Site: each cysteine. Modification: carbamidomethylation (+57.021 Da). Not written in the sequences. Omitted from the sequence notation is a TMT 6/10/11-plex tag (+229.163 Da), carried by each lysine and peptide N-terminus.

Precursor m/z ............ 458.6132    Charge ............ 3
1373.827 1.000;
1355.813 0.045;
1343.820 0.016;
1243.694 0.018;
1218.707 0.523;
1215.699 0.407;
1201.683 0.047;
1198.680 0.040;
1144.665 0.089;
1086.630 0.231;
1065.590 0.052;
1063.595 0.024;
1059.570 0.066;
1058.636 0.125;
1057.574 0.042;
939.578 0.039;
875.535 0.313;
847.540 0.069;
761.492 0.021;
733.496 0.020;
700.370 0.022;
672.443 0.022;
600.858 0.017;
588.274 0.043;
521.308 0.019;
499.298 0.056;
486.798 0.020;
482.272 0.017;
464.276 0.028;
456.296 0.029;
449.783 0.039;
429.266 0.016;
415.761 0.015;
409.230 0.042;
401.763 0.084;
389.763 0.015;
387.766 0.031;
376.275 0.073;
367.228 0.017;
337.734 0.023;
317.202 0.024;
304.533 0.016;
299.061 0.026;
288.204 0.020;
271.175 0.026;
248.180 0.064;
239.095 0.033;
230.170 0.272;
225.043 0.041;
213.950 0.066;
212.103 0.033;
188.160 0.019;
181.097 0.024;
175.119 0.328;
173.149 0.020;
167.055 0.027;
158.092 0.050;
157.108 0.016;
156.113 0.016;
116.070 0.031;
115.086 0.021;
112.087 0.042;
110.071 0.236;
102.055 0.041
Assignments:
y1: 175.12
y2: 288.20
y4: 499.30
y6: 700.37
b1: 317.20
b2(2+): 337.73
b3: 761.49
b4: 875.54
b5(2+): 486.80
b6: 1086.63
y1-18: 157.11
y1-17: 158.09
y2-17: 271.18
y4-17: 482.27
b4-18(2+): 429.27
a3: 733.50
a4: 847.54
a6: 1058.64
prec: 1373.83
R-17 immonium: 112.09
whole tag: 230.17
Best candidate: SKSNPNLR
Certainty: 0.99
Explained intensity: 51%
Bond coverage: 7 of 7
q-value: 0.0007
Protein: 1-phosphatidylinositol 4,5-bisphosphate phosphodiesterase eta-2 (PLCH2, O75038)
Residues: 1200-1207
Organism: Homo sapiens
Observed mass: 1372.818 Da

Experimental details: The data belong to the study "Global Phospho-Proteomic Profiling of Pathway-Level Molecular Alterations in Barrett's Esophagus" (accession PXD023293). Species: Homo sapiens. Experimental condition: material: esophageal biopsy; multiplexed: Barrett's esophagus, paired adjacent normal and non-Barrett's control biopsies. The proteins were cleaved with trypsin. Measured on Q Exactive HF-X. Fragment m/z values are singly charged equivalents where a charge could be assigned, and as recorded otherwise.